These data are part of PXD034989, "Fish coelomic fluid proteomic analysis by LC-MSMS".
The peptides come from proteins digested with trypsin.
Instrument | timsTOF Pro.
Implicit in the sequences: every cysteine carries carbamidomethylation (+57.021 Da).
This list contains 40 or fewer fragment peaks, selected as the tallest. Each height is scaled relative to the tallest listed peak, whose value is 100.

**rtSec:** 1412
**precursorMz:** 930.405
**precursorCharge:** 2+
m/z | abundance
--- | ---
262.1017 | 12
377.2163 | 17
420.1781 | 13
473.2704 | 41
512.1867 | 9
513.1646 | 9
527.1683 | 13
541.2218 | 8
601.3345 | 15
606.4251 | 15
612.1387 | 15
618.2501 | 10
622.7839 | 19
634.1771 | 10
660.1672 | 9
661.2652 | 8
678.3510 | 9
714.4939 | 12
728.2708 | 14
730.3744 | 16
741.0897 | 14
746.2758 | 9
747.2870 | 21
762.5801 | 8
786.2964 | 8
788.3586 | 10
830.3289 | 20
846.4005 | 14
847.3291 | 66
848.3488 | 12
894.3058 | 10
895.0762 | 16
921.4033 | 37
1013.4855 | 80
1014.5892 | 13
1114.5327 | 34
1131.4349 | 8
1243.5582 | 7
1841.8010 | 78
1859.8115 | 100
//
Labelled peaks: 473.27 y4, 601.33 y5, 730.37 y6, 1013.49 y9, 1114.53 y10, 1243.56 y11, 746.28 b7, 847.33 b8, 728.27 b7-18, 921.40 prec-18(2+), 1859.81 prec, 541.22 internal PADEQ
Suggested sequence: DAVEDSETPADEQPTQK
Estimated probability: 0.90
Modifications: none | Formula: C75H118N20O35 | Calculated mass: 1858.8068 Da | Bond coverage: 6 of 16 | Protein match: Amyloid beta (A4) precursor-like protein 2 (aplp2, A0A8C9Z3J9) | Measured neutral mass: 1858.795 Da